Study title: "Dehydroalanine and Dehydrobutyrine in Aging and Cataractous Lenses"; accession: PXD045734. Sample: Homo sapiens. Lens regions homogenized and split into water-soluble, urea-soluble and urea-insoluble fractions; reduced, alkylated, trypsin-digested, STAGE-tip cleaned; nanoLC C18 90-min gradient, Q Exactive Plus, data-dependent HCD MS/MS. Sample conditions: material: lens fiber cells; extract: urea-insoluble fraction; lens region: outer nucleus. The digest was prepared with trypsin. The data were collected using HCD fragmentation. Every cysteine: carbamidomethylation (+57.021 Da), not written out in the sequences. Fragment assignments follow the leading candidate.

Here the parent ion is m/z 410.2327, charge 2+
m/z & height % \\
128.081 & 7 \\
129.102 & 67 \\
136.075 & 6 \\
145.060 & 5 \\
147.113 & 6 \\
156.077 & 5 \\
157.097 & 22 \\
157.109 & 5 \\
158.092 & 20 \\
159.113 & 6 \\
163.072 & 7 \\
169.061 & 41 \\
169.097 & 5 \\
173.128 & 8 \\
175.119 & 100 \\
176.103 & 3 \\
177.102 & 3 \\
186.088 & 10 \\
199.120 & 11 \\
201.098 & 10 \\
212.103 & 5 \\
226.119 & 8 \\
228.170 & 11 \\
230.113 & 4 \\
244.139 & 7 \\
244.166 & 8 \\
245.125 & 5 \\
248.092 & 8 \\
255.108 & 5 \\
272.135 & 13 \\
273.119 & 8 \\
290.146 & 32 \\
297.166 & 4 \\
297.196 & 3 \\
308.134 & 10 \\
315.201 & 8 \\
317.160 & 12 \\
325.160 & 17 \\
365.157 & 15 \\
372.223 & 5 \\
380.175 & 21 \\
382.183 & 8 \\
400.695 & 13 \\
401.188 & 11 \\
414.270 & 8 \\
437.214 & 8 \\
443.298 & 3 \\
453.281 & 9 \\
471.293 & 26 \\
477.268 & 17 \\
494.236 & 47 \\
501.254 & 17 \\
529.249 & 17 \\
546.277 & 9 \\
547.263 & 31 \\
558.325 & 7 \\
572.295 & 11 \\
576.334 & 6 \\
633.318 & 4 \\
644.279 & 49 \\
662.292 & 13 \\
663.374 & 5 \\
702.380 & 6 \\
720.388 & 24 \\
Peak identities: 163.072 y2 +SG; 477.268 y5 +KVS; 576.334 y6 +V; 663.374 y7 +S; 720.388 y8 +G; 157.097 b2 +VG; 471.293 b5 +SVK; 145.060 y2-18; 558.325 y6-18; 702.380 y8-18; 226.119 b3-18; 453.281 b5-18; 129.102 a2; 443.298 a5; 315.201 int SVK; 372.223 int GSVK; 414.270 int SVKV
Peptide candidates:
* VGSVKVSSG (99%)
PTMs: none | Formula: C34H62N10O13 | Calculated monoisotopic mass: 818.4498 Da | Mass error: +1.3 ppm | Intensity explained: 26% | Bonds covered: 6 of 8 | Observed mass: 818.451 Da | Termini: one end was not made by the enzyme